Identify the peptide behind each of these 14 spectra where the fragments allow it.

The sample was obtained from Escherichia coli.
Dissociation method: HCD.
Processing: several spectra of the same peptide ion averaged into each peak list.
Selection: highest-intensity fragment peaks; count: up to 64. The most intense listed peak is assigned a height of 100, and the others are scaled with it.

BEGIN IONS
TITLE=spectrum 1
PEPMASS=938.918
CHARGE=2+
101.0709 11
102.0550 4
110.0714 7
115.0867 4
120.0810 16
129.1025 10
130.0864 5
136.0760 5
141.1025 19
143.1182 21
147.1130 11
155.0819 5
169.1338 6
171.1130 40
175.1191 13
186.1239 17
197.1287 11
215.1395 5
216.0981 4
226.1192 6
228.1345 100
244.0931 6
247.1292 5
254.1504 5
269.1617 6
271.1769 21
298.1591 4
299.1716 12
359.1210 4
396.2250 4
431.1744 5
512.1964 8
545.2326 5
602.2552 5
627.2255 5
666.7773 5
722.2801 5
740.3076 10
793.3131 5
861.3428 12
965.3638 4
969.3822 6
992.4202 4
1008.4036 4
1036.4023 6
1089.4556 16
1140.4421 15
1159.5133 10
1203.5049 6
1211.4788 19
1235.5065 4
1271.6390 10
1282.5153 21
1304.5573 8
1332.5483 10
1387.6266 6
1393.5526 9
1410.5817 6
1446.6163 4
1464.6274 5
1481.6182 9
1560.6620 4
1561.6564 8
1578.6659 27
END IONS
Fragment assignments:
m/z 512.20: y4
m/z 627.23: y5
m/z 740.31: y6
m/z 969.38: y8
m/z 1140.44: y10
m/z 1211.48: y11
m/z 1282.52: y12
m/z 1410.58: y13
m/z 1481.62: y14
m/z 1578.67: y15
m/z 171.11: b2
m/z 228.13: b3
m/z 299.17: b4
m/z 396.23: b5
m/z 1393.55: y13-NH3
m/z 1560.66: y15-H2O
m/z 143.12: a2
m/z 271.18: a4
m/z 216.10: internal-NE-CO
m/z 226.12: internal-GAP
m/z 244.09: internal-NE
m/z 359.12: internal-DNE
m/z 101.07: Q immonium
m/z 102.06: E immonium
Shortlist:
#1 VAGAPAQAAGNNDLDNELD and a sodium ion in place of a proton (+21.982 Da), position not fixed by the fragments - high

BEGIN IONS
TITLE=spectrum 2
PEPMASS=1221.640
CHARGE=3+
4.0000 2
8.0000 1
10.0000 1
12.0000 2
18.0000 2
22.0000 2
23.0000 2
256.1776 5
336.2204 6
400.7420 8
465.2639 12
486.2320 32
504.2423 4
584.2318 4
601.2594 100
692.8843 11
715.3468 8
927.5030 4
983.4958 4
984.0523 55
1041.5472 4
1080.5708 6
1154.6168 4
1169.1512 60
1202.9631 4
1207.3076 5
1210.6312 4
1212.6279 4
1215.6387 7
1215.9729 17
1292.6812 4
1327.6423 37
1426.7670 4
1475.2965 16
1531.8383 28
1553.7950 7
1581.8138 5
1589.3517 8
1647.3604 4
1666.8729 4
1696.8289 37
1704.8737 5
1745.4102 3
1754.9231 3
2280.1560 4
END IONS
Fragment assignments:
m/z 336.22: y5 2+
m/z 400.74: y6 2+
m/z 465.26: y7 2+
m/z 692.88: y11 2+
m/z 927.50: y16 2+
m/z 984.05: y17 2+
m/z 1169.15: y21 2+
m/z 1426.77: y26 2+
m/z 1475.30: y27 2+
m/z 1531.84: y28 2+
m/z 1589.35: y29 2+
m/z 256.18: b2
m/z 486.23: b4
m/z 601.26: b5
m/z 1080.57: b10
m/z 1581.81: b15
m/z 1696.83: b16
m/z 1154.62: y9-NH3
m/z 1553.80: y13-NH3
m/z 584.23: b5-NH3
m/z 1215.64: p-H2O 3+
m/z 1215.97: p-NH3 3+
Shortlist:
#1 VRDDDIPGLVMDGVVDLGIIGENVLEEELLNRR - fairly high
Modifications: none | Molecular formula: C157H264N44O54S | Share of listed intensity explained: 79% | Residues the ladder does not order: V1-R2, G8-V10, M11-D12, G13-V15, G18-E22, N23-E26, L29-R33

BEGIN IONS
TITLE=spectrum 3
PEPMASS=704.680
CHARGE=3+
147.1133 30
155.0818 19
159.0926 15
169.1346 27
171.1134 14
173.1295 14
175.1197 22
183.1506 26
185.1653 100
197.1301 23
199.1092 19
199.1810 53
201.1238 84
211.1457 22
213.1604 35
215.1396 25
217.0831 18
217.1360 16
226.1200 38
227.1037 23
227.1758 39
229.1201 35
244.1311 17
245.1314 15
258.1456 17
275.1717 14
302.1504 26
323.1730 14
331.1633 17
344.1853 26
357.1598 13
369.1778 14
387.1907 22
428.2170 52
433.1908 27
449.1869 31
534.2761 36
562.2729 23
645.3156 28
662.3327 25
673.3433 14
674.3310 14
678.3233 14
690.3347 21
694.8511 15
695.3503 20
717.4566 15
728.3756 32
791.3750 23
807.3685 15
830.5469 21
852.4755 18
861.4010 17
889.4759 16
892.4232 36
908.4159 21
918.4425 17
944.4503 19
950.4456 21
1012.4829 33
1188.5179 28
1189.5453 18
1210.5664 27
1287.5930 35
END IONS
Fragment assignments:
m/z 147.11: y1
m/z 275.17: y2
m/z 534.28: y4
m/z 662.33: y5
m/z 791.38: y6
m/z 892.42: y7
m/z 1210.57: y11
m/z 950.45: y17 2+
m/z 213.16: b2
m/z 258.15: y2-NH3
m/z 918.44: y17-CH4SO 2+
m/z 185.17: a2
m/z 302.15: internal-PGF
m/z 449.19: internal-PGFM(ox)
m/z 562.27: internal-PGFM(ox)I
m/z 690.33: internal-PGFM(ox)IQ
Shortlist:
#1 VIPGFM(ox)IQGGGFTEQMQQK - fairly high
Modifications: oxidation on M6 | Molecular formula: C93H146N24O28S2 | Share of listed intensity explained: 30% | Residues the ladder does not order: V1-I2, P3-Q8, G9-F12, M16-Q17

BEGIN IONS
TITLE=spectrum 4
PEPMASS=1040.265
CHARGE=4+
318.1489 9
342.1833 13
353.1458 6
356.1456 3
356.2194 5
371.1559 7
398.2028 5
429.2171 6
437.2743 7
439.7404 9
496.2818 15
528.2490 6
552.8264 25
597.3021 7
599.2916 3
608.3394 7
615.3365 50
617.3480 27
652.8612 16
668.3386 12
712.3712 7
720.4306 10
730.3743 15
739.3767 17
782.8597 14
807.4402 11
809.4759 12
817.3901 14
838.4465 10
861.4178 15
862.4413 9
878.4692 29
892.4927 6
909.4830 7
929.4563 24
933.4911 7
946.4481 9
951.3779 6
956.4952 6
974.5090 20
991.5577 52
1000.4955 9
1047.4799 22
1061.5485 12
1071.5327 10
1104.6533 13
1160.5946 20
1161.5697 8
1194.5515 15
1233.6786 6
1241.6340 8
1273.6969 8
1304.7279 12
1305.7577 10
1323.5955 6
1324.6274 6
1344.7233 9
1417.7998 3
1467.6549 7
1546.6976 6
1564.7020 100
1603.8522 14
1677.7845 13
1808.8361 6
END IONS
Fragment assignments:
m/z 615.34: y5
m/z 730.37: y6
m/z 817.39: y7
m/z 946.45: y8
m/z 1047.48: y9
m/z 1194.55: y10
m/z 1323.60: y11
m/z 1467.65: y13
m/z 1564.70: y14
m/z 782.86: y14 2+
m/z 1677.78: y15
m/z 1808.84: y16
m/z 1546.70: y14-H2O
m/z 862.44: b9-NH3
m/z 342.18: internal-MLP
m/z 356.15: internal-PEE
m/z 356.22: internal-LLE
m/z 371.16: internal-PGSE
Shortlist:
#1 VPSN(deam)PIAQALLEALGEPM(ox)LSTSLMLPGSEFTESDPEEIK - medium
#2 VPSN(deam)PIAQALLEALGEPMLSTSLM(ox)LPGSEFTESDPEEIK - very low
#3 VPSNPIAQ(deam)ALLEALGEPM(ox)LSTSLMLPGSEFTESDPEEIK - very low
The fragments leave the site open.

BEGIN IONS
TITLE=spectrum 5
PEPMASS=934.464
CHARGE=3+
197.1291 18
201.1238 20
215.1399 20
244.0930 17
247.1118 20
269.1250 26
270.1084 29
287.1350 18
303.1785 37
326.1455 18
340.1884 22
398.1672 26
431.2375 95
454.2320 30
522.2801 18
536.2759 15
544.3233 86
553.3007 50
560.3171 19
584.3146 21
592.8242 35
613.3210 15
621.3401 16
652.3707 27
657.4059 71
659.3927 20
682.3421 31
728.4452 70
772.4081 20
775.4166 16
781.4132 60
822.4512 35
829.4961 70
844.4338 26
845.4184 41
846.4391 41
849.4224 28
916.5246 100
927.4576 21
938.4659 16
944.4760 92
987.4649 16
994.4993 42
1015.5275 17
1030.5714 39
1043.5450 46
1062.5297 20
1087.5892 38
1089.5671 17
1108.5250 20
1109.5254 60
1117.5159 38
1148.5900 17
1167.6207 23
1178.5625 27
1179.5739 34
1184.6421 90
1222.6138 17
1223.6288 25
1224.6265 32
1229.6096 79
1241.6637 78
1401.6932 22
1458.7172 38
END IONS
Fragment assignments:
m/z 303.18: y2
m/z 431.24: y3
m/z 544.32: y4
m/z 657.41: y5
m/z 728.45: y6
m/z 829.50: y7
m/z 916.52: y8
m/z 1030.57: y9
m/z 1087.59: y10
m/z 1184.64: y11
m/z 592.82: y11 2+
m/z 1241.66: y12
m/z 621.34: y12 2+
m/z 1401.69: y13
m/z 1458.72: y14
m/z 197.13: b2
m/z 1167.62: y11-NH3
m/z 584.31: y11-NH3 2+
m/z 1224.63: y12-NH3
m/z 536.28: b5-H2O
m/z 927.46: b8-H2O
m/z 269.13: internal-PGN
m/z 326.15: internal-GPGN
m/z 340.19: internal-PLE
Shortlist:
#1 VPLEN(deam)VEYVADLGC(cam)GPGNSTALLQQR - fairly high
Modifications: deamidation on N5 and carbamidomethylation on C14 | Molecular formula: C120H193N33O42S | Share of listed intensity explained: 47% | Residues the ladder does not order: V1-P2, L3-L12, Q25-R26

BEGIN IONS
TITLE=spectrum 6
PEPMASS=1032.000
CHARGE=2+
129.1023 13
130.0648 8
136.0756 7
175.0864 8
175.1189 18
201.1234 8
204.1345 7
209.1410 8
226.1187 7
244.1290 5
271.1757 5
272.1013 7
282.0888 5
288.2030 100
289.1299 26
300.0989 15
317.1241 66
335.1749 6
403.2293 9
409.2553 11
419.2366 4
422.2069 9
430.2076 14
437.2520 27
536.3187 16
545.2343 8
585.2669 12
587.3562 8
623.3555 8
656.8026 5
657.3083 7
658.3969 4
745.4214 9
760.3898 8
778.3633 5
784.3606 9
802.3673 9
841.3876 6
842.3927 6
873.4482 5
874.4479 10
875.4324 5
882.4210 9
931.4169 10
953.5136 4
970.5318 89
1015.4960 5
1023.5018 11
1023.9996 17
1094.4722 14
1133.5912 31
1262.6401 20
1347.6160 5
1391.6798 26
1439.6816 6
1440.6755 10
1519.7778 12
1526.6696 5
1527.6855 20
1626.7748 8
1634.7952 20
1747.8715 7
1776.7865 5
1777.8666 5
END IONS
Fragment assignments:
m/z 204.13: y2
m/z 335.17: y3
m/z 422.21: y4
m/z 585.27: y5
m/z 1440.68: y13
m/z 1527.69: y14
m/z 1626.77: y15
m/z 882.42: y16 2+
m/z 201.12: b2
m/z 437.25: b4
m/z 536.32: b5
m/z 623.36: b6
m/z 129.10: y1-H2O
m/z 419.24: b4-H2O
m/z 409.26: a4
m/z 1023.50: p-NH3 2+
m/z 136.08: Y immonium
m/z 1024.00: p-NH3 2+ M+1
Shortlist:
#1 TVVHVSPEMQIN(deam)AAYSMGK - high
Modifications: deamidation on N12 | Molecular formula: C89H143N23O29S2 | Share of listed intensity explained: 23% | Residues the ladder does not order: T1-V2, P7-A14, G18-K19

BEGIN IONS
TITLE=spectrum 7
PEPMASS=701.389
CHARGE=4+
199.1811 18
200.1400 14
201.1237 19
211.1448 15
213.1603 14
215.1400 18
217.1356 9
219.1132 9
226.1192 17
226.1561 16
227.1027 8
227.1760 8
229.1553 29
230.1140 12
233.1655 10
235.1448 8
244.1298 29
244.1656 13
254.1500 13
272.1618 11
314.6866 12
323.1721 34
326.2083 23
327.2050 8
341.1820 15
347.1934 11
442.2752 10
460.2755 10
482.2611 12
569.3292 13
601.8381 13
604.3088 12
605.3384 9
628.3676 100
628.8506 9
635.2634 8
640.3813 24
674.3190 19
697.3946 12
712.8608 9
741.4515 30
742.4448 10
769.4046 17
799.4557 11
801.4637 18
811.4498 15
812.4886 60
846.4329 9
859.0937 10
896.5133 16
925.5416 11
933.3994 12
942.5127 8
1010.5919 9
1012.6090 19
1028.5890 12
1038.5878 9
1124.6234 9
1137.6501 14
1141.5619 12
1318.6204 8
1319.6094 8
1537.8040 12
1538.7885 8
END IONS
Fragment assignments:
m/z 347.19: y3
m/z 460.28: y4
m/z 628.37: y6
m/z 314.69: y6 2+
m/z 741.45: y7
m/z 812.49: y8
m/z 1012.61: y10
m/z 1010.59: y20 2+
m/z 213.16: b2
m/z 327.21: b3
m/z 712.86: b14 2+
m/z 1537.80: b15
m/z 769.40: b15 2+
m/z 846.43: b17 2+
m/z 442.28: y4-H2O
m/z 226.12: internal-GVS-H2O
m/z 244.13: internal-GVS
m/z 254.15: internal-PGV
m/z 272.16: internal-SIA
m/z 341.18: internal-PGVS
m/z 482.26: internal-PALAE
m/z 742.44: y7 M+1
m/z 1538.79: b15 M+1
Shortlist:
#1 VLNNGDLGENKGVNLPGVSIALPALAEK - fairly high
Modifications: none | Molecular formula: C123H208N34O40 | Share of listed intensity explained: 44% | Residues the ladder does not order: V1-L2, N4-G8, E9-N14, P16-G17, S19-I20, P23-A24, A26-K28

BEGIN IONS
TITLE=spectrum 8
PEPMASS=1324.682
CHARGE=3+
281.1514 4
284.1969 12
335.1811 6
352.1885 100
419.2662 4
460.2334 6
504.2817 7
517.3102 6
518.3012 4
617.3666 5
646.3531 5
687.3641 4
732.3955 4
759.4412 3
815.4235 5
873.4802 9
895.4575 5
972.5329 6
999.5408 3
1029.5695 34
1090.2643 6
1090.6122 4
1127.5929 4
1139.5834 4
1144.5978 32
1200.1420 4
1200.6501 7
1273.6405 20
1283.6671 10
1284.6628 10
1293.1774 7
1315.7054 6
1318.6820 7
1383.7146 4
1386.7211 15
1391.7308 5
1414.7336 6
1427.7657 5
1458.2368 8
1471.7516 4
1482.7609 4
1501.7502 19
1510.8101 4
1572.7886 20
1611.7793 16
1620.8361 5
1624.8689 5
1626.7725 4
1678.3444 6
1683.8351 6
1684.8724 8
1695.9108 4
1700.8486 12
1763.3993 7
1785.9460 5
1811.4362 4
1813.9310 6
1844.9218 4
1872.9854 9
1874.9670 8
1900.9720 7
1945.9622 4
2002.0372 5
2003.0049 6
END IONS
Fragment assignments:
m/z 517.31: y4
m/z 646.35: y5
m/z 759.44: y6
m/z 873.48: y7
m/z 1029.57: y9
m/z 1144.60: y10
m/z 1273.64: y11
m/z 1386.72: y12
m/z 1501.75: y13
m/z 1572.79: y14
m/z 1700.85: y15
m/z 1813.93: y16
m/z 1900.97: y17
m/z 1482.76: y26 2+
m/z 1620.84: y28 2+
m/z 1678.34: y29 2+
m/z 1763.40: y31 2+
m/z 1844.92: y32 2+
m/z 284.20: b3
m/z 504.28: b5
m/z 617.37: b6
m/z 732.40: b7
m/z 895.46: b8
m/z 1139.58: b10
m/z 1510.81: b13
m/z 1414.73: b25 2+
m/z 1683.84: y15-NH3
m/z 1284.66: b23-H2O 2+
m/z 1318.68: p-H2O 3+
Shortlist:
#1 VALYGIDYLMKDKLAQ(deam)FTSLQADLEN(deam)GVNLEQTIR - high
Modifications: deamidation on Q16 and deamidation on N26 | Molecular formula: C177H283N43O58S | Share of listed intensity explained: 49% | Residues the ladder does not order: V1-L3, K11-K13, L14-T18, G27-V28, Q32-R35

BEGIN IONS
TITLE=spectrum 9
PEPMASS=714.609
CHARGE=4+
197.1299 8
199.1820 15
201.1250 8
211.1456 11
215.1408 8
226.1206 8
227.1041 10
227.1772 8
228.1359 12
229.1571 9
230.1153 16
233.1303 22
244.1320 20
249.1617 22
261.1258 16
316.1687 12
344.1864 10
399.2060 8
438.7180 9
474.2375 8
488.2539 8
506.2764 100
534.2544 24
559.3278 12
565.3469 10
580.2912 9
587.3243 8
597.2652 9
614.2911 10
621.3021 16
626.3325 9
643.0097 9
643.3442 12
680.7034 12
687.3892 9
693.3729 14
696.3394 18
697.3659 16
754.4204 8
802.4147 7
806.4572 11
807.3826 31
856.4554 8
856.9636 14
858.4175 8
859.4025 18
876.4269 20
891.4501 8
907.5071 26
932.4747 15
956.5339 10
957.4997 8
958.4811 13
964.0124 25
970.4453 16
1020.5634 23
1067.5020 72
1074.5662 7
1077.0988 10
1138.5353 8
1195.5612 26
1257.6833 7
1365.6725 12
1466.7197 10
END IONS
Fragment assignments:
m/z 506.28: y4
m/z 621.30: y5
m/z 807.38: y6
m/z 970.45: y7
m/z 1067.50: y8
m/z 534.25: y8 2+
m/z 1138.54: y9
m/z 1195.56: y10
m/z 1365.67: y12
m/z 1466.72: y13
m/z 891.45: y16 2+
m/z 228.14: b2
m/z 614.29: b6
m/z 876.43: b8
m/z 1074.57: b10
m/z 597.27: b6-NH3
m/z 696.34: b7-NH3
m/z 858.42: b8-H2O
m/z 859.40: b8-NH3
m/z 197.13: internal-VP
m/z 226.12: internal-GAP
m/z 233.13: internal-PY-CO
m/z 261.13: internal-PY
m/z 316.17: internal-PAF
m/z 474.24: internal-PAFTG
m/z 587.32: internal-PAFTGL
Shortlist:
#1 VQNTNGVYVVPAFTGLGAPYWDPYAR - high
Modifications: none | Molecular formula: C134H191N33O37 | Share of listed intensity explained: 53% | Residues the ladder does not order: V1-Q2, N3-G6, V7-Y8, P11-F13, G15-L16, P23-R26

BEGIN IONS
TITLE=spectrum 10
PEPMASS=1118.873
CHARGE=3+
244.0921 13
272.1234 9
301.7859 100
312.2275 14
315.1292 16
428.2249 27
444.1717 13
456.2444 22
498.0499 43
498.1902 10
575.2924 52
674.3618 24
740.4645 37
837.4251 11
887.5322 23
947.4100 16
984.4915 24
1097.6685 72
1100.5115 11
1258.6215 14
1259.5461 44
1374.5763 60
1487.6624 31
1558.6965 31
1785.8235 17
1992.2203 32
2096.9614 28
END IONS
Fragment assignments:
m/z 428.22: y4
m/z 575.29: y5
m/z 674.36: y6
m/z 837.43: y7
m/z 1259.55: y10
m/z 1374.58: y11
m/z 1487.66: y12
m/z 1558.70: y13
m/z 1785.82: y15
m/z 2096.96: y18
m/z 312.23: b3
m/z 1258.62: b12
m/z 244.09: internal-DGA
m/z 272.12: internal-VDG
Shortlist:
#1 VLVDGAQAVMHHPVDVQALDC(cam)DFYVFSGHK - fairly high
Modifications: carbamidomethylation on C21 | Molecular formula: C150H224N40O44S2 | Share of listed intensity explained: 47% | Residues the ladder does not order: V1-V3, D4-H12, P13-D15, V16-Q17, C21-F23, S27-K30

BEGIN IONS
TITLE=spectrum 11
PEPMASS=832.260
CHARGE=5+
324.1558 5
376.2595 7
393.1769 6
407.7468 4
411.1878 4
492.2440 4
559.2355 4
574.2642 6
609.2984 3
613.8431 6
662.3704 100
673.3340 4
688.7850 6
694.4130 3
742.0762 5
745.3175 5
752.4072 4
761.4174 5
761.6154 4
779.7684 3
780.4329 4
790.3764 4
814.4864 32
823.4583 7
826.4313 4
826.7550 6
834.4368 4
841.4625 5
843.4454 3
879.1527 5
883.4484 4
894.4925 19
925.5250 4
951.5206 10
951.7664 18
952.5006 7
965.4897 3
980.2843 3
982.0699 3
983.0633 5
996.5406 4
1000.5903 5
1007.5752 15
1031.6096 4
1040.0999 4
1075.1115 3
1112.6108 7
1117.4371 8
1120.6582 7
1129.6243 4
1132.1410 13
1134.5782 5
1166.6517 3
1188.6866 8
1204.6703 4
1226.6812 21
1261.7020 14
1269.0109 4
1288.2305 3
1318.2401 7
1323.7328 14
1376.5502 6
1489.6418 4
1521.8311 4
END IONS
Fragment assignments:
m/z 814.49: y7
m/z 407.75: y7 2+
m/z 1000.59: y9
m/z 1129.62: y10
m/z 1226.68: y11
m/z 613.84: y11 2+
m/z 1323.73: y12
m/z 662.37: y12 2+
m/z 1521.83: y14
m/z 761.42: y14 2+
m/z 780.43: y38 5+
m/z 574.26: b6
m/z 673.33: b7
m/z 843.45: b9
m/z 1112.61: b22 2+
m/z 742.08: b22 3+
m/z 779.77: b23 3+
m/z 1204.67: b24 2+
m/z 324.16: internal-PPE
m/z 411.19: internal-PPES
Shortlist:
#1 VC(cam)SGGIVGLGETVKDRAGLLLQLAN(deam)LPTPPESVPINMLVK - fairly high
Modifications: carbamidomethylation on C2 and deamidation on N25 | Molecular formula: C184H314N48O56S2 | Share of listed intensity explained: 47% | Residues the ladder does not order: V1-C2, S3-I6, G8-L9, G10-Q22, N25-L26, P27-T28, S32-V33, P34-K40

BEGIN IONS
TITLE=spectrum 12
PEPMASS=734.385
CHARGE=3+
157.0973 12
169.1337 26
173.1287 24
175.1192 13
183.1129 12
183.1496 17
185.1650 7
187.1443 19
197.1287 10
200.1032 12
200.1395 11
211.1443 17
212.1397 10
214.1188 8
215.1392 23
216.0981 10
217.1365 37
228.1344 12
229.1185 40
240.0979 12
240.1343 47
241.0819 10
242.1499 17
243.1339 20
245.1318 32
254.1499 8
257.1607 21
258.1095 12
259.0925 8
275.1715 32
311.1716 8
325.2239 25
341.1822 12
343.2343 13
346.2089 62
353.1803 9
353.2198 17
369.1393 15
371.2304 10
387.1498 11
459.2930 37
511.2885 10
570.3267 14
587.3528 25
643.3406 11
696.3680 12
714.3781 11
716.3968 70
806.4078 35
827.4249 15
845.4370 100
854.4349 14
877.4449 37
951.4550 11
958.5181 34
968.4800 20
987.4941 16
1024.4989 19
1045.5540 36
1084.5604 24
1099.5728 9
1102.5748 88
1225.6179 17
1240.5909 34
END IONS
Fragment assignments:
m/z 275.17: y2
m/z 346.21: y3
m/z 459.29: y4
m/z 587.35: y5
m/z 716.40: y6
m/z 845.44: y7
m/z 958.52: y8
m/z 1045.55: y9
m/z 1102.57: y10
m/z 157.10: b2
m/z 371.23: b4
m/z 643.34: b7
m/z 714.38: b8
m/z 1099.57: b12
m/z 257.16: y2-H2O
m/z 570.33: y5-NH3
m/z 827.42: y7-H2O
m/z 1084.56: y10-H2O
m/z 240.13: b3-H2O
m/z 353.22: b4-H2O
m/z 511.29: b6-H2O
m/z 696.37: b8-H2O
m/z 854.43: b10-H2O
m/z 968.48: b11-H2O
m/z 1225.62: b14-H2O
m/z 343.23: a4
m/z 187.14: internal-TI-CO
m/z 197.13: internal-TI-H2O
m/z 200.10: internal-AQ
m/z 200.14: internal-NL-CO
m/z 215.14: internal-TI
m/z 216.10: internal-TN
m/z 228.13: internal-NL
m/z 240.10: internal-EQ-H2O
m/z 241.08: internal-EE-H2O
m/z 242.15: internal-QL
m/z 243.13: internal-LE
m/z 258.11: internal-EQ
m/z 259.09: internal-EE
m/z 369.14: internal-EEQ-H2O
m/z 387.15: internal-EEQ
Shortlist:
#1 VGTISANAGTNLGSLEEQLAQK - high
Modifications: none | Molecular formula: C92H157N27O35 | Share of listed intensity explained: 68% | Residues the ladder does not order: V1-G2, T3-I4, S5-N7, G9-L12, Q21-K22

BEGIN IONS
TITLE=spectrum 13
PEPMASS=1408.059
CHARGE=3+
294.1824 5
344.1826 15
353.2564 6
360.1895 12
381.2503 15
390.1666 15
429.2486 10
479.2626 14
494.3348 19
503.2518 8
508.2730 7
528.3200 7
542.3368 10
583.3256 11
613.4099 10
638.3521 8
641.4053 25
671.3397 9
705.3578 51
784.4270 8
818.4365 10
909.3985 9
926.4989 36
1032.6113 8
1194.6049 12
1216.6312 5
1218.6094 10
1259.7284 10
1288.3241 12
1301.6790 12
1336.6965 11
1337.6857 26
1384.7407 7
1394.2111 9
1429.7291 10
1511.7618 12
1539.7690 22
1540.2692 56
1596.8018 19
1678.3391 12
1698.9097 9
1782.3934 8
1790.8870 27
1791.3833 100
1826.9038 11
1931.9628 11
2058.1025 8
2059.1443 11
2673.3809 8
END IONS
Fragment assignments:
m/z 294.18: y2
m/z 479.26: y4
m/z 705.36: y6
m/z 818.44: y7
m/z 2059.14: y18
m/z 1216.63: y21 2+
m/z 1301.68: y23 2+
m/z 2673.38: y24
m/z 1511.76: y27 2+
m/z 1540.27: y28 2+
m/z 1596.80: y29 2+
m/z 1678.34: y30 2+
m/z 1791.38: y32 2+
m/z 1826.90: y33 2+
m/z 1931.96: y35 2+
m/z 1288.32: y35 3+
m/z 641.41: b6
m/z 344.18: y6-H2O 2+
m/z 1782.39: y32-H2O 2+
m/z 613.41: a6
m/z 390.17: internal-PEY
m/z 429.25: internal-FPLA
m/z 503.25: internal-PEYI
m/z 508.27: internal-PLAPE
m/z 671.34: internal-PLAPEY
Shortlist:
#1 VLFPLAPEYIGYADAGLEEDLFVSARPN(deam)IELLPEGQFK - fairly high
Modifications: deamidation on N28 | Molecular formula: C198H297N43O59 | Share of listed intensity explained: 60% | Residues the ladder does not order: V1-F3, P4-L5, P7-E8, Y12-D14, G16-L17, E18-D20, L21-L31, P33-E34, G35-Q36, F37-K38

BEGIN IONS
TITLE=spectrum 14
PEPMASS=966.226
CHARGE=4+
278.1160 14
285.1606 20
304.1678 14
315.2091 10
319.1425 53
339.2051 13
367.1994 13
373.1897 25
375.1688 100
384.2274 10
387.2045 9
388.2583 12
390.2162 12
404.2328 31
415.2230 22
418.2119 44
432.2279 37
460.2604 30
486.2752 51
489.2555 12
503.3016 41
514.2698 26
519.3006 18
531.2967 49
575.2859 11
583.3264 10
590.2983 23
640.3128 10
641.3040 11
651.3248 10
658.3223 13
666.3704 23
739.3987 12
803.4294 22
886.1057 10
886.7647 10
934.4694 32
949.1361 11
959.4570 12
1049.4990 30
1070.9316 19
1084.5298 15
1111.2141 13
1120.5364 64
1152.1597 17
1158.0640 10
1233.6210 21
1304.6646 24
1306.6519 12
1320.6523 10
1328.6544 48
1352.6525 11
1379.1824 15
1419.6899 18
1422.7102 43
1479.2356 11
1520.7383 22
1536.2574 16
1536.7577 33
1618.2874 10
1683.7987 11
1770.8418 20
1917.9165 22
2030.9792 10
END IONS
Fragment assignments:
m/z 388.26: y3
m/z 519.30: y4
m/z 666.37: y5
m/z 803.43: y6
m/z 934.47: y7
m/z 1049.50: y8
m/z 1120.54: y9
m/z 1233.62: y10
m/z 1304.66: y11
m/z 1419.69: y12
m/z 1520.74: y13
m/z 1683.80: y14
m/z 1770.84: y15
m/z 1917.92: y16
m/z 959.46: y16 2+
m/z 2030.98: y17
m/z 1084.53: y18 2+
m/z 1158.06: y19 2+
m/z 1328.65: y22 2+
m/z 886.11: y22 3+
m/z 1379.18: y23 2+
m/z 1479.24: y25 2+
m/z 1536.26: y26 2+
m/z 1111.21: y28 3+
m/z 304.17: b3
m/z 418.21: b4
m/z 531.30: b5
m/z 514.27: b5-NH3
m/z 1306.65: b23-NH3 2+
m/z 390.22: a4
m/z 503.30: a5
m/z 278.12: internal-YN
m/z 285.16: internal-GNL
m/z 319.14: internal-FGN
m/z 373.19: internal-MLQ
m/z 375.17: internal-PYN
m/z 432.23: internal-FGNL
m/z 489.26: internal-PLMF
m/z 575.29: internal-PYNIS
m/z 739.40: internal-PLMFHL
m/z 1536.76: y26 2+ M+1
Shortlist:
#1 VFGNLPYNISTPLMFHLFSYTDAIADMHFMLQK - high
Modifications: none | Molecular formula: C181H265N41O47S3 | Share of listed intensity explained: 72% | Residues the ladder does not order: V1-G3, P6-Y7, I9-S10, P12-M14, L31-K33